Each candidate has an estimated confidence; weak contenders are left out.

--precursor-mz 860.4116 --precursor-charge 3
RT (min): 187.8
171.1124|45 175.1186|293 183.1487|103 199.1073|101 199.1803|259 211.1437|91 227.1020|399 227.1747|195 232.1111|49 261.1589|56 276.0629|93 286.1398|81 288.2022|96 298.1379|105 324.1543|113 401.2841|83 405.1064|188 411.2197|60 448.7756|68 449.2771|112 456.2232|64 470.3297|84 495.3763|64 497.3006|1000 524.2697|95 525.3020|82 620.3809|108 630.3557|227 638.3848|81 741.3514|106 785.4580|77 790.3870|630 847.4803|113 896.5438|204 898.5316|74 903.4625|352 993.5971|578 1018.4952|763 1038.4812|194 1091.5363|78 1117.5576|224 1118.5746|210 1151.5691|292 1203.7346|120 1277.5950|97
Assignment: LIAGPSVFIC[Carbamidomethyl]DEC[Carbamidomethyl]VDLC[Carbamidomethyl]NDIIR - confident, 99%
Precursor mass error: -3.9 ppm
Bond coverage: 13 of 21
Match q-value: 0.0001
Source protein: ATP-dependent Clp protease ATP-binding subunit ClpX (clpX, Q9I2U0)
Location: 29-50
Protein's organism: Pseudomonas aeruginosa
Stretches of unproven order: A3-V7, C10-E12, N18-D19
Peaks accounted for: y8 (1018.4952) | y6 (790.3870) | y7 (903.4625) | y1 (175.1186) | a2 (199.1803) | y5 (630.3557) | y9 (1117.5576) | b2 (227.1747) | int(C[Carbamidomethyl]DE) (405.1064) | b7-H2O (620.3809) | y10 (1277.5950) | y2 (288.2022) | int(C[Carbamidomethyl]D) (276.0629) | y3 (401.2841) | b7 (638.3848) | b8 (785.4580) | b9 (898.5316) | int(FI) (261.1589)
Probable co-eluting peptide: LPQSEWPEALPEPLPPEVTPLLK, charge 3, m/z 860.81; its peaks: b2 (211.1437) | y4 (470.3297) | b6 (741.3514) | y8 (896.5438) | y9 (993.5971) | b9 (1038.4812) | b10 (1151.5691) | y11 (1203.7346)

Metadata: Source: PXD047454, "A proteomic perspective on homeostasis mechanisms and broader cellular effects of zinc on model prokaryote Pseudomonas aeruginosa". Sample source (organism): Pseudomonas aeruginosa PAO1. The sample: material: cells; medium: M9 minimal medium; time: 16 h (mid-log phase). Digestion was done with trypsin. Acquisition instrument: Q Exactive.